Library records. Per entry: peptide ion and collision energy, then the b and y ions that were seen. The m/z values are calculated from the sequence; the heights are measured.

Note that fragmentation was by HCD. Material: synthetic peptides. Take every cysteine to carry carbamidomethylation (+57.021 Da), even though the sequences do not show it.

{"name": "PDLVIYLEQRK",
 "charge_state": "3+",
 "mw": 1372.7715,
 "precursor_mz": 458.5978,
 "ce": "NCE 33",
 "ions": {"147.113": [318, "y1"], "213.087": [495, "b2"], "280.661": [37, "y4²⁺"], "303.214": [76, "y2"], "326.171": [681, "b3"], "337.203": [188, "y5²⁺"], "418.735": [193, "y6²⁺"], "425.239": [785, "b4"], "431.272": [463, "y3"], "475.277": [303, "y7²⁺"], "524.811": [172, "y8²⁺"], "538.324": [356, "b5"], "560.315": [917, "y4"], "581.353": [139, "y9²⁺"], "638.867": [201, "y10²⁺"], "673.399": [1000, "y5"], "701.387": [92, "b6"], "836.462": [811, "y6"], "949.547": [442, "y7"], "1048.615": [65, "y8"]}}

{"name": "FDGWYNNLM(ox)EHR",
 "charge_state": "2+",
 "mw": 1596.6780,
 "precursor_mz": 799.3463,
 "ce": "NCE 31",
 "ions": {"175.119": [436, "y1"], "263.103": [362, "b2"], "312.178": [579, "y2"], "320.124": [610, "b3"], "441.220": [339, "y3"], "465.217": [71, "y7²⁺"], "506.203": [251, "b4"], "546.748": [306, "y8²⁺"], "588.256": [327, "y4"], "639.788": [114, "y9²⁺"], "668.299": [325, "y10²⁺"], "669.267": [92, "b5"], "701.340": [256, "y5"], "725.812": [140, "y11²⁺"], "783.310": [24, "b6"], "815.383": [388, "y6"], "929.426": [998, "y7"], "1010.437": [36, "b8"], "1092.489": [1000, "y8"], "1278.568": [26, "y9"], "1335.590": [78, "y10"]}}

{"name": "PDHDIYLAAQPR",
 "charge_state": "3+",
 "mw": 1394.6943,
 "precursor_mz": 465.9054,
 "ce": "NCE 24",
 "ions": {"175.119": [83, "y1"], "271.656": [52, "y5²⁺"], "272.172": [218, "y2"], "289.632": [68, "b5²⁺"], "328.198": [72, "y6²⁺"], "371.164": [96, "b6²⁺"], "400.230": [213, "y3"], "427.706": [109, "b7²⁺"], "463.224": [53, "b8²⁺"], "465.173": [42, "b4"], "471.267": [597, "y4"], "542.305": [1000, "y5"], "578.257": [313, "b5"], "655.389": [329, "y6"], "741.320": [498, "b6"], "818.452": [86, "y7"], "854.404": [156, "b7"], "925.441": [58, "b8"]}}

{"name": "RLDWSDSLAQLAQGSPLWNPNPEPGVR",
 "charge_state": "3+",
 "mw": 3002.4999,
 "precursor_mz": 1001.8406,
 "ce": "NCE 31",
 "ions": {"175.119": [130, "y1"], "270.192": [30, "b2"], "274.187": [15, "y2"], "327.682": [29, "y6²⁺"], "331.209": [30, "y3"], "384.704": [10, "y7²⁺"], "385.219": [163, "b3"], "387.182": [11, "b6²⁺"], "428.262": [967, "y4"], "430.698": [42, "b7²⁺"], "433.230": [188, "y8²⁺"], "487.241": [115, "b8²⁺"], "490.251": [40, "y9²⁺"], "522.759": [271, "b9²⁺"], "557.304": [43, "y5"], "571.299": [57, "b4"], "583.291": [15, "y10²⁺"], "586.788": [161, "b10²⁺"], "643.330": [196, "b11²⁺"], "654.357": [600, "y6"], "658.331": [32, "b5"], "678.849": [77, "b12²⁺"], "688.359": [207, "y12²⁺"], "731.875": [28, "y13²⁺"], "742.878": [23, "b13²⁺"], "760.386": [8, "y14²⁺"], "768.400": [88, "y7"], "771.389": [141, "b14²⁺"], "773.358": [184, "b6"], "814.905": [21, "b15²⁺"], "824.416": [9, "y15²⁺"], "860.390": [120, "b7"], "863.431": [14, "b16²⁺"], "865.453": [1000, "y8"], "919.973": [16, "b17²⁺"], "973.474": [224, "b8"], "979.496": [440, "y9"], "980.505": [195, "y18²⁺"], "1013.013": [27, "b18²⁺"], "1044.511": [235, "b9"], "1070.035": [23, "b19²⁺"], "1118.561": [9, "b20²⁺"], "1165.575": [190, "y10"], "1172.569": [364, "b10"], "1173.595": [203, "y22²⁺"], "1175.582": [9, "b21²⁺"], "1278.659": [40, "y11"], "1285.654": [170, "b11"], "1356.691": [203, "b12"], "1375.712": [470, "y12"], "1462.744": [56, "y13"], "1484.749": [93, "b13"], "1519.765": [143, "y14"], "1541.771": [42, "b14"], "1628.803": [129, "b15"], "1647.824": [54, "y15"], "1718.861": [33, "y16"], "1838.940": [16, "b17"]}}